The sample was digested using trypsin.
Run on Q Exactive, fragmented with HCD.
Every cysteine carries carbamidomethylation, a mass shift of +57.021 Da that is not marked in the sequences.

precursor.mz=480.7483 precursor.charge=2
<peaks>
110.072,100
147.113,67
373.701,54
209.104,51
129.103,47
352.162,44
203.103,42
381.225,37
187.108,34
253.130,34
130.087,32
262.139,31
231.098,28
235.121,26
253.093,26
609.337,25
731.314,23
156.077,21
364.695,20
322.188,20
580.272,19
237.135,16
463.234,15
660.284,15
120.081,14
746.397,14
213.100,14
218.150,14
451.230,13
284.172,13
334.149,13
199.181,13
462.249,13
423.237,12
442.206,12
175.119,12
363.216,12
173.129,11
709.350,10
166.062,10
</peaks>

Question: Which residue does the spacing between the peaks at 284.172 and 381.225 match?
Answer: Here the gap is 97.053, a match for proline (P) with its residue mass of 97.053.

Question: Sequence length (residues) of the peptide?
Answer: The peptide is 8 residues long.

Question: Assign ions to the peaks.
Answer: 147.113 -> y1 +K; 284.172 -> y2 +H; 381.225 -> y3 +P; 609.337 -> y5 +VE; 746.397 -> y6 +H; 373.701 -> y6^2+; 423.237 -> y7^2+ +V; 352.162 -> b3 +DVH; 451.230 -> b4 +V; 580.272 -> b5 +E; 129.103 -> y1-18; 130.087 -> y1-17; 363.216 -> y3-18; 364.695 -> y6-18^2+; 334.149 -> b3-18; 187.108 -> a2; 235.121 -> int PH; 237.135 -> int VH; 463.234 -> int HVEP; 110.072 -> immonium H

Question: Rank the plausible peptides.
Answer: DVHVEPHK, probability 0.99

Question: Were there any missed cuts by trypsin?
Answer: It has none.